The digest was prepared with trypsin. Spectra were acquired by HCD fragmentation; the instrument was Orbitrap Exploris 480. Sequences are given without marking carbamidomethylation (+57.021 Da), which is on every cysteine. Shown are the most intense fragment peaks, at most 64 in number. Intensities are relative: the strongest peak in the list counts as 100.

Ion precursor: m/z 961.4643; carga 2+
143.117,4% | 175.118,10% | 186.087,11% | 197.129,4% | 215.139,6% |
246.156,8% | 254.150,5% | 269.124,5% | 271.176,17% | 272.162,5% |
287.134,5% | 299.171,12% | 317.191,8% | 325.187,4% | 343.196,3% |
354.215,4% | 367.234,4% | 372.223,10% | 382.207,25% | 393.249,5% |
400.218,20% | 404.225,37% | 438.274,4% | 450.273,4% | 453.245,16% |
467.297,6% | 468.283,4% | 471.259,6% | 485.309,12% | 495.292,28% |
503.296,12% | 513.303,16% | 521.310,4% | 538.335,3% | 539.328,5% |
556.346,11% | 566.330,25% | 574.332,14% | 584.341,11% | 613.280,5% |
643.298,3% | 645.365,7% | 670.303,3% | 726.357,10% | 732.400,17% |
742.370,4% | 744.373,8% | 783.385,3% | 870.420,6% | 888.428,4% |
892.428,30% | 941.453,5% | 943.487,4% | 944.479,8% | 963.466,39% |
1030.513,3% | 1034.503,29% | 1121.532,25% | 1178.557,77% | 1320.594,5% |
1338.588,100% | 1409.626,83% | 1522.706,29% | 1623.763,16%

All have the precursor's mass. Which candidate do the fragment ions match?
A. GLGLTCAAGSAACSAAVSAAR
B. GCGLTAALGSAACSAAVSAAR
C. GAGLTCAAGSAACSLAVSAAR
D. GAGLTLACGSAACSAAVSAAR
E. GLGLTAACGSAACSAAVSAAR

D fits best. Count the b and y ions that match: 16 for A, 16 for B, 11 for C, 24 for D and 20 for E.

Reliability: 0.99
Fragment annotation:
  175.118 y1
  186.087 b3
  197.129 internal LT-H2O
  215.139 internal LT
  246.156 y2
  254.150 internal GLT-H2O
  271.176 a4
  272.162 internal GLT
  287.134 internal GSAA
  299.171 b4
  317.191 y3
  343.196 internal AGLT
  372.223 a5
  382.207 b5-H2O
  400.218 b5
  404.225 y4
  485.309 a6
  495.292 b6-H2O
  503.296 y5
  513.303 b6
  556.346 a7
  566.330 b7-H2O
  574.332 y6
  584.341 b7
  645.365 y7
  726.357 b8-H2O
  732.400 y8
  744.373 b8
  783.385 b9-H2O
  870.420 b10-H2O
  888.428 b10
  892.428 y9
  941.453 b11-H2O
  963.466 y10
  1034.503 y11
  1121.532 y12
  1178.557 y13
  1338.588 y14
  1409.626 y15
  1522.706 y16
  1623.763 y17